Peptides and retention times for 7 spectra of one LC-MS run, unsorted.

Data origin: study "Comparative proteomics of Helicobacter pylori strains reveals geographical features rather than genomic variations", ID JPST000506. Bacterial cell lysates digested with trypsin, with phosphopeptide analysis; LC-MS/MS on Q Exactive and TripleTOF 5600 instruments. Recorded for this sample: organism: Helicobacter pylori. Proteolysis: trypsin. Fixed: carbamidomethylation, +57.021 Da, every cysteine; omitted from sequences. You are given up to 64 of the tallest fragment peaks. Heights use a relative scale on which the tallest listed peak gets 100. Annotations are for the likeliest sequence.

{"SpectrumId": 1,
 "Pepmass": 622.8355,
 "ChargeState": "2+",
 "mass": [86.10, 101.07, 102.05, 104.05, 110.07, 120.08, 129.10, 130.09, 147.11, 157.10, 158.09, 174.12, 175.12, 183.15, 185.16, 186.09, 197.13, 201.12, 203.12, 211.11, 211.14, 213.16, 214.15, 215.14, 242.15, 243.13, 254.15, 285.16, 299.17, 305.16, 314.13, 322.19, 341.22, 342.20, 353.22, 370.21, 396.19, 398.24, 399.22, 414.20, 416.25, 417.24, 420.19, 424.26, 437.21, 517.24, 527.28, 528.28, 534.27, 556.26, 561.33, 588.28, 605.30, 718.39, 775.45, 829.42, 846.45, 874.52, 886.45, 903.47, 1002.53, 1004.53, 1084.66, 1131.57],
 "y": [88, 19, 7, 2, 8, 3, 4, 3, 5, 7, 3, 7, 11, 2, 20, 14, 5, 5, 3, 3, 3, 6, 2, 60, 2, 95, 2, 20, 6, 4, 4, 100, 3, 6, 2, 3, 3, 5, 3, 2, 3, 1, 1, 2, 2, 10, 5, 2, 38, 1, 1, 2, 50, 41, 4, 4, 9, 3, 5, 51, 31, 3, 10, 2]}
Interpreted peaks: 175.12 y1 +R, 322.19 y2 +F, 437.21 y3 +D, 534.27 y4 +P, 605.30 y5 +A, 718.39 y6 +L, 846.45 y7 +Q, 903.47 y8 +G, 1002.53 y9 +V, 1131.57 y10 +E, 243.13 b2 +LE, 342.20 b3 +V, 399.22 b4 +G, 527.28 b5 +Q, 158.09 y1-NH3, 305.16 y2-NH3, 420.19 y3-NH3, 517.24 y4-NH3, 588.28 y5-NH3, 829.42 y7-NH3, 886.45 y8-NH3, 215.14 a2, 129.10 int(VG-CO), 157.10 int(VG), 186.09 int(GQ), 214.15 int(QL-CO), 242.15 int(QL), 285.16 int(VGQ), 299.17 int(GQL), 370.21 int(GQLA), 398.24 int(VGQL), 414.20 int(EVGQ), 86.10 imm. L/I, 101.07 imm. Q, 102.05 imm. E, 120.08 imm. F
Possible sequences: {"LEVGQLAPDFR": "99%"}
RT (min): 87.1

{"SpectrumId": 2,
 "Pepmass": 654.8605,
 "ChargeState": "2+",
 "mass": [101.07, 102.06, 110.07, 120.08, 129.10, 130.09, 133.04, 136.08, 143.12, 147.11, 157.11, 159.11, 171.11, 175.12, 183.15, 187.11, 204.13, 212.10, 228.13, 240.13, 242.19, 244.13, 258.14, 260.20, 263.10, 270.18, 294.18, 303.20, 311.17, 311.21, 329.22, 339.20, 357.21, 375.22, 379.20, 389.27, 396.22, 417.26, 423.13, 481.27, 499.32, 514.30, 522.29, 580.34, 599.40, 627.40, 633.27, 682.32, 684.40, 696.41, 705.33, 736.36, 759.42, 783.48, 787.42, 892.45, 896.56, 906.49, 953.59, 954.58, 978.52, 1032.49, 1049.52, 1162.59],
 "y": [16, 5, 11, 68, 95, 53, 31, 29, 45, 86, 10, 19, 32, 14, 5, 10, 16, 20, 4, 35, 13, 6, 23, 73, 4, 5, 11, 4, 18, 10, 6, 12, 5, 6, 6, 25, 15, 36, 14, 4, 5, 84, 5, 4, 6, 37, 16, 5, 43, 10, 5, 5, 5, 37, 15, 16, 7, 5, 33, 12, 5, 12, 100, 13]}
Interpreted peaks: 147.11 y1 +K, 260.20 y2 +L, 375.22 y3 +D, 522.29 y4 +F, 682.32 y5 +C, 892.45 y7 +PL, 417.26 b3 +RFI, 627.40 b5 +PL, 787.42 b6 +C, 1049.52 b8 +FD, 1162.59 b9 +L, 129.10 y1-H2O, 130.09 y1-NH3, 242.19 y2-H2O, 357.21 y3-H2O, 1032.49 b8-NH3, 389.27 a3, 599.40 a5, 263.10 int(FD), 423.13 int(CFD), 633.27 int(PLCFD), 120.08 imm. F, 133.04 imm. C(cam)
Possible sequences: {"RFIPLCFDLK": "99%"}
Another precursor seems to contribute: GLSVGIVGLPNVGK [z=2] - 171.11 b2, 204.13 y2, 258.14 b3, 303.20 y3, 514.30 y5, 684.40 y7, 896.56 y9
RT (min): 117.6

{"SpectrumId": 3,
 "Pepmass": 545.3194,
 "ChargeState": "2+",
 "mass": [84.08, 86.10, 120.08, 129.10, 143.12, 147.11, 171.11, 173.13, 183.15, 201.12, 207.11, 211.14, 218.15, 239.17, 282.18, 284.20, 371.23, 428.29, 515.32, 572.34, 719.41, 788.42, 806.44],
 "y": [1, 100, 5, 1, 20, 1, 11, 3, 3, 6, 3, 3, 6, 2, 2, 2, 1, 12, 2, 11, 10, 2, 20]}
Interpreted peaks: 147.11 y1 +K, 218.15 y2 +A, 428.29 y4 +PI, 515.32 y5 +S, 572.34 y6 +G, 719.41 y7 +F, 806.44 y8 +S, 171.11 b2 +GL, 284.20 b3 +I, 371.23 b4 +S, 129.10 y1-H2O, 201.12 y2-NH3, 788.42 y8-H2O, 143.12 a2, 183.15 int(PI-CO), 211.14 int(PI), 282.18 int(PIA), 84.08 imm. K-NH3, 86.10 imm. L/I, 120.08 imm. F
Possible sequences: {"GLISFGSPIAK": "99%"}
RT (min): 82.4

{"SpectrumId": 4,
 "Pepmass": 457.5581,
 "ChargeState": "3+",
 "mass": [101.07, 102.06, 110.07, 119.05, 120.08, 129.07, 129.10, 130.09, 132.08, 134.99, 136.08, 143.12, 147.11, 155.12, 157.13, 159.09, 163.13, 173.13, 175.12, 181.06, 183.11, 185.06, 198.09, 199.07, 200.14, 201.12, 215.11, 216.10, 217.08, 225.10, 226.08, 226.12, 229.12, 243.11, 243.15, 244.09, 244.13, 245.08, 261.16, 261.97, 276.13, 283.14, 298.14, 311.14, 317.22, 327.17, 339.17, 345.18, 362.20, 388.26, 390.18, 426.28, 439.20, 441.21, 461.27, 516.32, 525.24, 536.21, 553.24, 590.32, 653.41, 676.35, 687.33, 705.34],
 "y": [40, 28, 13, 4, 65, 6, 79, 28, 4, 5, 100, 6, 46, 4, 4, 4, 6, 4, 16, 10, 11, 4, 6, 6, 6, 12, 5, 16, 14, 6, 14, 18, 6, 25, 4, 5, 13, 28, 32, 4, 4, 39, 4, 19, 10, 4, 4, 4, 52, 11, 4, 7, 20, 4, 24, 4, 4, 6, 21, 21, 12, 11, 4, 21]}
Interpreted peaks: 147.11 y1 +K, 261.16 y2 +N, 362.20 y3 +T, 461.27 y4 +V, 590.32 y5 +E, 705.34 y6 +D, 311.14 b2 +YF, 439.20 b3 +Q, 553.24 b4 +N, 129.10 y1-H2O, 130.09 y1-NH3, 243.15 y2-H2O, 244.13 y2-NH3, 345.18 y3-NH3, 687.33 y6-H2O, 536.21 b4-NH3, 283.14 a2, 173.13 int(VT-CO), 183.11 int(VT-H2O), 198.09 int(TN-H2O), 201.12 int(VT), 215.11 int(QN-CO), 216.10 int(TN), 217.08 int(DE-CO), 229.12 int(ID), 243.11 int(QN), 245.08 int(DE), 276.13 int(FQ), 390.18 int(FQN), 101.07 imm. Q, 102.06 imm. E, 120.08 imm. F, 136.08 imm. Y
Possible sequences: {"YFQNIDEVTNK": "99%"}
RT (min): 8.4

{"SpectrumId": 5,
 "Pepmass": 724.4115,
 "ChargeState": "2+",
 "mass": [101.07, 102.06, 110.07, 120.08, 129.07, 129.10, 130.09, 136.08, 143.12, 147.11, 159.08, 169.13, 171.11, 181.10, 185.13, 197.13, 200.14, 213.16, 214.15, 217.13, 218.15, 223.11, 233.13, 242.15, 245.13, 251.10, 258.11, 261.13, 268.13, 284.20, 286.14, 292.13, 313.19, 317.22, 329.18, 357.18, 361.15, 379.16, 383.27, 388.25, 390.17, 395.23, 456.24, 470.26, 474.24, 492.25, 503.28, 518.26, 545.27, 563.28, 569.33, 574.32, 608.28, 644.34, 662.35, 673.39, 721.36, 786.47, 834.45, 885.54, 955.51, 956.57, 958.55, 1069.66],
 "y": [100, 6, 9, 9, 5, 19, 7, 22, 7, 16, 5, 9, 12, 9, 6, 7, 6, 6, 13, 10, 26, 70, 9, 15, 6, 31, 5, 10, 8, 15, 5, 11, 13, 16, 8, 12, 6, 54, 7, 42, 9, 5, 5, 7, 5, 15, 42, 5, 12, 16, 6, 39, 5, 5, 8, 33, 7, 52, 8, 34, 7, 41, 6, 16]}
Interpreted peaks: 147.11 y1 +K, 218.15 y2 +A, 317.22 y3 +V, 388.25 y4 +A, 503.28 y5 +D, 574.32 y6 +A, 673.39 y7 +V, 786.47 y8 +I, 885.54 y9 +V, 956.57 y10 +A, 1069.66 y11 +L, 251.10 b2 +SY, 379.16 b3 +Q, 492.25 b4 +L, 563.28 b5 +A, 662.35 b6 +V, 129.10 y1-H2O, 130.09 y1-NH3, 200.14 y2-H2O, 361.15 b3-H2O, 474.24 b4-H2O, 545.27 b5-H2O, 644.34 b6-H2O, 223.11 a2, 143.12 int(AV-CO), 171.11 int(AV), 185.13 int(LA), 213.16 int(VI), 214.15 int(QL-CO), 242.15 int(QL), 258.11 int(ADA), 284.20 int(LAV), 286.14 int(VAD), 292.13 int(YQ), 313.19 int(QLA), 357.18 int(VADA), 383.27 int(AVIV), 101.07 imm. Q, 136.08 imm. Y
Possible sequences: {"SYQLAVIVADAVAK": "99%"}
RT (min): 80.2

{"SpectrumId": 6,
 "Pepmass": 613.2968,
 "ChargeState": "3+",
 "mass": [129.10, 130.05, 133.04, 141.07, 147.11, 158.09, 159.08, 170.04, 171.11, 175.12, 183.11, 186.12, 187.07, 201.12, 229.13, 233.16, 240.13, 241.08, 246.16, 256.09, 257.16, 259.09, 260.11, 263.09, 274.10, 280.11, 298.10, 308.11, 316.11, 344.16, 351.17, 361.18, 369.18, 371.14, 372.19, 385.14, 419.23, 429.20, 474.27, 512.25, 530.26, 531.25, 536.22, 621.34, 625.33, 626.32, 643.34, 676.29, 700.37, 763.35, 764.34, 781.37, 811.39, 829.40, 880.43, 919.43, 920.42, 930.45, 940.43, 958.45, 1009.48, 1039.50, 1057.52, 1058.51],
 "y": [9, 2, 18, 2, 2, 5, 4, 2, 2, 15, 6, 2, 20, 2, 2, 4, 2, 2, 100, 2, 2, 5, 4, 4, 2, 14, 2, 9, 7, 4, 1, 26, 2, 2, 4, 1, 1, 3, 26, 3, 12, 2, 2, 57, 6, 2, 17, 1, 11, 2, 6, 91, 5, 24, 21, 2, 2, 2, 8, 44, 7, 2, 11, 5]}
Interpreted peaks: 175.12 y1 +R, 246.16 y2 +A, 361.18 y3 +D, 474.27 y4 +I, 621.34 y5 +F, 781.37 y6 +C, 880.43 y7 +V, 1009.48 y8 +E, 257.16 b2 +KQ, 372.19 b3 +D, 530.26 b5 +GT, 643.34 b6 +L, 700.37 b7 +G, 829.40 b8 +E, 958.45 b9 +E, 1057.52 b10 +V, 158.09 y1-NH3, 229.13 y2-NH3, 344.16 y3-NH3, 763.35 y6-H2O, 764.34 y6-NH3, 240.13 b2-NH3, 512.25 b5-H2O, 625.33 b6-H2O, 626.32 b6-NH3, 811.39 b8-H2O, 940.43 b9-H2O, 1039.50 b10-H2O, 930.45 a9, 141.07 int(GT-H2O), 159.08 int(GT), 171.11 int(LG), 187.07 int(GE), 241.08 int(EE-H2O), 256.09 int(DGT-H2O), 259.09 int(EE), 260.11 int(VC), 274.10 int(DGT), 280.11 int(CF-CO), 298.10 int(GEE-H2O), 308.11 int(CF), 316.11 int(GEE), 536.22 int(EVCF), 133.04 imm. C(cam)
Possible sequences: {"KQDGTLGEEVCFIDAR": "99%"}
RT (min): 65.0

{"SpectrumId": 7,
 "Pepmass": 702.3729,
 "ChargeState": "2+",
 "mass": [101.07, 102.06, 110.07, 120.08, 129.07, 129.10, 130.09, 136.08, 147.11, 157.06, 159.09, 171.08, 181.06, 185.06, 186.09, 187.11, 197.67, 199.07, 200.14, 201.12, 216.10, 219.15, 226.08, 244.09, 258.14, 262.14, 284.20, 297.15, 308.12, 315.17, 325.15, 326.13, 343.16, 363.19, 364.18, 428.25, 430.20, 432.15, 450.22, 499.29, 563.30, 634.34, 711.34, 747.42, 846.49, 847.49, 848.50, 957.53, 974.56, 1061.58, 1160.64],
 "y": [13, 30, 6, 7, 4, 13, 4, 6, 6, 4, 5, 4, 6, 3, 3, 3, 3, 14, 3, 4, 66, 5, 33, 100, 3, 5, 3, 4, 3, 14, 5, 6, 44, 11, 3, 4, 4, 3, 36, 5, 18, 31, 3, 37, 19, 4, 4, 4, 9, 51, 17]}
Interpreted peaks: 147.11 y1 +K, 262.14 y2 +D, 363.19 y3 +T, 450.22 y4 +S, 563.30 y5 +L, 634.34 y6 +A, 747.42 y7 +I, 846.49 y8 +V, 974.56 y9 +Q, 1061.58 y10 +S, 1160.64 y11 +V, 244.09 b2 +NE, 343.16 b3 +V, 430.20 b4 +S, 129.10 y1-H2O, 130.09 y1-NH3, 957.53 y9-NH3, 226.08 b2-H2O, 325.15 b3-H2O, 326.13 b3-NH3, 216.10 a2, 315.17 a3, 187.11 int(VS), 201.12 int(LS), 284.20 int(VIA), 428.25 int(SQVI), 101.07 imm. Q, 102.06 imm. E
Possible sequences: {"NEVSQVIALSTDK": "99%"}
RT (min): 79.2